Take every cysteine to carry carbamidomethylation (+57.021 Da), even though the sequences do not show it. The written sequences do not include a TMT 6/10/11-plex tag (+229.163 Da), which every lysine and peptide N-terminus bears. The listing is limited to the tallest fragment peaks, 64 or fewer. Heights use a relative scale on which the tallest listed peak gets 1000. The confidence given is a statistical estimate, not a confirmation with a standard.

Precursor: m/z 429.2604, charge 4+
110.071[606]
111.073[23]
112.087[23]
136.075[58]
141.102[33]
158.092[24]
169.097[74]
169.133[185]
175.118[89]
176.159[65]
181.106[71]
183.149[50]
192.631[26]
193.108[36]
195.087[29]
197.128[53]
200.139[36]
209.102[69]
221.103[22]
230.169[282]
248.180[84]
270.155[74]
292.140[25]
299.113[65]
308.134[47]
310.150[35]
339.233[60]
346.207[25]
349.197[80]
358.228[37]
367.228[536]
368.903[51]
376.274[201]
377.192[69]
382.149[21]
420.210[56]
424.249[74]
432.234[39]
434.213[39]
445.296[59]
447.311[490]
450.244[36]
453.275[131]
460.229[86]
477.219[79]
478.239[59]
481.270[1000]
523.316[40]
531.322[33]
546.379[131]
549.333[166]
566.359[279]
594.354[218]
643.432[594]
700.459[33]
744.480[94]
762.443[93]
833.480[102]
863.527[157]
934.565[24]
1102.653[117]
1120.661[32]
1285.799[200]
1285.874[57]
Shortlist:
#1 HNLPAAHTPVAK 0.99
Modified residues: only the fixed ones
Molecular formula: C72[13C]8H130N20[15N]2O19
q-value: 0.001
Neutral mass: 1713.012 Da
Order not shown by the fragments: none
Annotation:
  110.071 imm. H
  111.073 imm. H 13C
  141.102 int PA-CO
  169.097 int PA
  169.133 int PV-CO
  181.106 int AH-CO
  197.128 int PV
  209.102 int AH
  230.169 intact tag
  292.140 int AHT-H2O
  310.150 int AHT
  339.233 a1
  346.207 b4²⁺
  367.228 b1
  376.274 y1
  377.192 int PAAH
  447.311 y2
  453.275 a2
  478.239 int PAAHT
  481.270 b2
  546.379 y3
  566.359 a3
  594.354 b3
  643.432 y4
  744.480 y5
  762.443 b5
  833.480 b6
  863.527 y6-H2O
  934.565 y7-H2O
  1102.653 y9-H2O
  1120.661 y9

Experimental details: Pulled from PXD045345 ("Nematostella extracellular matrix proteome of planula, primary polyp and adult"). This one is from Nematostella vectensis. Sample conditions: material: decellularized mesoglea (extracellular matrix). The digest was prepared with trypsin. Measurements were performed with Q Exactive as the instrument.